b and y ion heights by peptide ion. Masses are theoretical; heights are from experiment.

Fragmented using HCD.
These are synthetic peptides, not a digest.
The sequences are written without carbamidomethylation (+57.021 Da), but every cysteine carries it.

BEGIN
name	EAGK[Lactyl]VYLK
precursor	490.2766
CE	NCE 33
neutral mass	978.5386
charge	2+
mass|Rel. Int.|assignment
147.1128|89|y1
201.0870|7|b2
258.1085|1|b3
260.1969|72|y2
361.7260|8|y5 2+
390.2367|5|y6 2+
423.2602|85|y3
425.7553|2|y7 2+
458.2245|2|b4
522.3286|100|y4
557.2930|1|b5
722.4447|13|y5
779.4662|76|y6
850.5033|14|y7
END

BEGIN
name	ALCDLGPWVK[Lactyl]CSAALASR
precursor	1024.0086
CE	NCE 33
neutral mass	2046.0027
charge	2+
mass|Rel. Int.|assignment
175.1190|70|y1
185.1284|25|b2
262.1510|16|y2
333.1881|23|y3
446.2722|16|y4
517.3093|22|y5
588.3464|9|y6
675.3784|31|y7
737.8772|17|y13 2+
893.4368|18|b16 2+
1474.7471|100|y13
END

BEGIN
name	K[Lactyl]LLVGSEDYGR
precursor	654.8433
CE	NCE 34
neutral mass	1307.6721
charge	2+
mass|Rel. Int.|assignment
175.1190|20|y1
232.1404|5|y2
314.2074|57|b2
395.2037|42|y3
427.2915|53|b3
510.2307|8|y4
526.3599|2|b4
639.2733|3|y5
726.3053|8|y6
783.3268|100|y7
882.3952|73|y8
995.4792|91|y9
1108.5634|19|y10
END

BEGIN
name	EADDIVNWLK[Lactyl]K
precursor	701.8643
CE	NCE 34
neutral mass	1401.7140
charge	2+
mass|Rel. Int.|assignment
147.1128|24|y1
201.0870|14|b2
316.1139|5|b3
347.2289|100|y2
431.1409|26|b4
460.3130|41|y3
544.2249|6|b5
643.2933|2|b6
646.3923|39|y4
760.4352|77|y5
859.5036|100|y6
972.5877|19|y7
1087.6146|15|y8
1202.6416|23|y9
1273.6787|2|y10
END

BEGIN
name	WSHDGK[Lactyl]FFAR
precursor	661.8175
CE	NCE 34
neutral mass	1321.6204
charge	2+
mass|Rel. Int.|assignment
175.1190|38|y1
246.1561|6|y2
274.1186|31|b2
393.2245|8|y3
411.1775|6|b3
525.2618|83|y8 2+
526.2045|5|b4
540.2929|15|y4
568.7778|28|y9 2+
740.4090|7|y5
797.4304|74|y6
912.4574|100|y7
1049.5164|22|y8
1136.5483|20|y9
END

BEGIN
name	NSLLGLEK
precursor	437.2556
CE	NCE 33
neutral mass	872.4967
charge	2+
mass|Rel. Int.|assignment
147.1128|100|y1
202.0822|22|b2
276.1554|31|y2
315.1663|14|b3
389.2395|13|y3
428.2504|7|b4
446.2609|69|y4
559.3450|60|y5
672.4291|25|y6
759.4611|12|y7
END

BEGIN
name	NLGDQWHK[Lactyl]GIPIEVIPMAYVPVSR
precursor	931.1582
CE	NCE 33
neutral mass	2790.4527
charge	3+
mass|Rel. Int.|assignment
175.1190|5|y1
228.1343|4|b2
262.1510|1|y2
285.1557|1|b3
400.1827|1|b4
458.2722|10|y4
510.2708|6|y9 2+
528.2413|1|b5
554.7621|2|b9 2+
557.3406|4|y5
566.8128|1|y10 2+
611.3042|3|b10 2+
659.8306|4|b11 2+
716.3726|2|b12 2+
720.4039|7|y6
780.8939|4|b13 2+
791.4410|13|y7
830.4281|2|b14 2+
851.3795|3|b7
922.4815|7|y8
1019.5342|100|y9
1051.4956|4|b8
1108.5171|9|b9
1132.6167|7|y19 2+
1132.6183|7|y10
1221.6011|38|b10
1231.6868|3|y11
1318.6538|1|b11
1360.7294|3|y12
1431.7379|1|b12
1560.7805|3|b13
1570.8662|2|y14
1659.8489|2|b14
1772.9330|2|b15
END

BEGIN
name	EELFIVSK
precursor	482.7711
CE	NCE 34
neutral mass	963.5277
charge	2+
mass|Rel. Int.|assignment
147.1128|29|y1
234.1448|100|y2
259.0925|20|b2
297.1865|2|y5 2+
333.2133|78|y3
353.7285|1|y6 2+
372.1765|4|b3
446.2973|62|y4
593.3657|61|y5
706.4498|28|y6
END

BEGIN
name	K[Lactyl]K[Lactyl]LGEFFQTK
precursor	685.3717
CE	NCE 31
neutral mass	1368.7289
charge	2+
mass|Rel. Int.|assignment
147.1128|61|y1
248.1605|33|y2
376.2191|33|y3
401.2395|80|b2
428.7136|5|y7 2+
514.3235|50|b3
523.2875|19|y4
561.7951|5|b8 2+
571.3450|3|b4
585.3137|4|y9 2+
612.3190|1|b9 2+
670.3559|18|y5
700.3876|3|b5
799.3985|8|y6
847.4560|9|b6
856.4199|55|y7
969.5040|100|y8
994.5244|1|b7
1169.6201|16|y9
END

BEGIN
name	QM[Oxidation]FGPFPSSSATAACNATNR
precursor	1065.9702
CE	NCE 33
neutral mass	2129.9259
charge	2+
mass|Rel. Int.|assignment
175.1190|100|y1
276.1013|20|b2
1708.7708|35|y17
END